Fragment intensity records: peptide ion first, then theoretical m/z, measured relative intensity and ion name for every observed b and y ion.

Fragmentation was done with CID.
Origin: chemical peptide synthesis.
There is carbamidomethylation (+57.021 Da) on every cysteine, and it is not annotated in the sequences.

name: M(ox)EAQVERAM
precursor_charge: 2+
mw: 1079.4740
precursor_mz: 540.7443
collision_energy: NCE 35
m/z	Int.	label
221.095	9	y2
277.085	83	b2
348.122	58	b3
367.187	12	y6 2+
377.197	42	y3
402.705	3	y7 2+
430.700	42	b7 2+
466.219	100	b8 2+
467.227	27	y8 2+
476.181	48	b4
506.239	80	y4
575.249	33	b5
605.308	70	y5
704.292	17	b6
733.366	84	y6
804.403	81	y7
860.393	14	b7
931.430	11	b8
933.446	3	y8
//

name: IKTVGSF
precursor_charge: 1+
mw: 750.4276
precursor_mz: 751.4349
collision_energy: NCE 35
m/z	Int.	label
242.186	4	b2
253.118	7	y2
310.140	16	y3
343.234	17	b3
409.208	11	y4
442.302	33	b4
499.324	25	b5
510.256	30	y5
586.356	100	b6
638.351	13	y6
//

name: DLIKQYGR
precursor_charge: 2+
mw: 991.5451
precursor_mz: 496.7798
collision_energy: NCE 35
m/z	Int.	label
175.119	2	y1
229.118	33	b2
232.140	5	y2
326.182	30	y5 2+
342.202	8	b3
382.724	54	y6 2+
395.204	33	y3
439.266	59	y7 2+
470.297	4	b4
523.262	94	y4
598.356	6	b5
651.357	100	y5
761.419	2	b6
764.441	22	y6
//

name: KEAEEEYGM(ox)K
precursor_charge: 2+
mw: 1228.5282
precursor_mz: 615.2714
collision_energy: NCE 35
m/z	Int.	label
258.145	15	b2
322.141	10	y5 2+
329.182	5	b3
351.170	15	y3
386.663	15	y6 2+
440.190	20	b7 2+
451.184	10	y7 2+
458.225	55	b4
468.701	15	b8 2+
486.703	25	y8 2+
514.233	85	y4
542.219	40	b9 2+
551.224	55	y9 2+
587.267	45	b5
643.276	20	y5
716.310	40	b6
772.318	30	y6
879.373	20	b7
901.361	20	y7
936.395	10	b8
972.398	70	y8
1083.430	40	b9
1101.440	100	y9
//

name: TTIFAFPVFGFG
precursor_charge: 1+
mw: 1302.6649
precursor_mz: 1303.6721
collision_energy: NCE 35
m/z	Int.	label
427.198	4	y4
534.292	2	b5
623.319	100	y6
681.361	9	b6
770.387	33	y7
778.413	2	b7
841.424	19	y8
877.482	23	b8
988.493	24	y9
1024.550	41	b9
1081.572	34	b10
1101.577	7	y10
1202.625	3	y11
1228.640	96	b11
//

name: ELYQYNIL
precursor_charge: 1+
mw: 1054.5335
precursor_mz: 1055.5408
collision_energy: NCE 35
m/z	Int.	label
406.197	3	b3
522.292	2	y4
534.256	3	b4
650.351	5	y5
697.319	9	b5
811.362	13	b6
813.414	8	y6
924.446	100	b7
//

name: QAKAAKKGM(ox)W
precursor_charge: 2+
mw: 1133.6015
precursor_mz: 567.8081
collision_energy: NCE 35
m/z	Int.	label
363.735	29	b7 2+
409.154	29	y3
465.763	57	b9 2+
468.260	86	y8 2+
537.249	43	y4
598.367	14	b6
736.381	29	y6
807.418	100	y7
935.513	29	y8
//

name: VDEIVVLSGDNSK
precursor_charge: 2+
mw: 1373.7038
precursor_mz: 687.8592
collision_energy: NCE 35
m/z	Int.	label
215.103	4	b2
234.145	3	y2
344.145	11	b3
348.188	6	y3
457.229	27	b4
463.215	14	y4
520.236	95	y5
556.298	39	b5
580.812	2	y11 2+
607.268	100	y6
638.325	1	y12 2+
655.366	47	b6
720.352	68	y7
768.450	59	b7
819.421	80	y8
855.482	33	b8
912.504	7	b9
918.489	49	y9
1027.531	6	b10
1031.573	7	y10
1141.573	6	b11
1160.616	4	y11
1228.606	4	b12
//

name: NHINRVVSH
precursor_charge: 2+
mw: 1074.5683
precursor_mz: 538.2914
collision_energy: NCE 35
m/z	Int.	label
156.077	61	y1
221.126	2	y4 2+
240.122	6	b4 2+
243.109	39	y2
252.109	35	b2
318.172	4	b5 2+
342.177	10	y3
356.198	4	y6 2+
365.193	21	b3
367.706	12	b6 2+
412.741	5	y7 2+
417.241	14	b7 2+
441.246	12	y4
460.757	32	b8 2+
479.236	15	b4
481.270	35	y8 2+
597.347	12	y5
635.337	14	b5
711.390	39	y6
734.406	20	b6
824.474	45	y7
833.474	64	b7
920.506	100	b8
961.533	2	y8
//

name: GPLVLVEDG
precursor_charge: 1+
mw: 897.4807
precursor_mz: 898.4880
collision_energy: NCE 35
m/z	Int.	label
268.166	1	b3
320.109	2	y3
367.234	6	b4
480.318	36	b5
532.261	14	y5
579.386	98	b6
631.330	9	y6
708.429	90	b7
744.414	1	y7
823.456	100	b8
841.467	2	y8
//

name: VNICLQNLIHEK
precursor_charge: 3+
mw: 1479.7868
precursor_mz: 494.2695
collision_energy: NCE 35
m/z	Int.	label
214.119	13	b2
276.155	1	y2
327.203	5	b3
377.216	2	y6 2+
413.214	4	y3
441.246	6	y7 2+
497.788	4	y8 2+
526.298	6	y4
577.803	19	y9 2+
634.345	100	y10 2+
639.382	2	y5
667.848	1	b11 2+
691.366	52	y11 2+
753.425	4	y6
842.419	2	b7
//

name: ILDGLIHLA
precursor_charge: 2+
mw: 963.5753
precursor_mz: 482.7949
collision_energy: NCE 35
m/z	Int.	label
203.139	2	y2
227.175	30	b2
340.198	9	y3
342.202	8	b3
399.224	4	b4
426.253	2	y8 2+
438.271	9	b8 2+
453.282	19	y4
512.308	10	b5
566.366	2	y5
623.388	11	y6
625.392	5	b6
738.414	100	y7
762.451	5	b7
851.499	6	y8
//

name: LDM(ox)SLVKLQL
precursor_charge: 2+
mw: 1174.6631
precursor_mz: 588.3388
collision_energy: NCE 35
m/z	Int.	label
229.118	4	b2
260.160	8	y2
373.245	15	y3
376.154	14	b3
458.762	8	b8 2+
463.186	10	b4
474.283	29	y8 2+
501.340	60	y4
522.792	100	b9 2+
531.797	17	y9 2+
576.270	36	b5
600.408	76	y5
675.338	49	b6
713.492	11	y6
800.524	24	y7
803.433	9	b7
916.517	49	b8
947.559	6	y8
1044.576	10	b9
1062.586	3	y9
//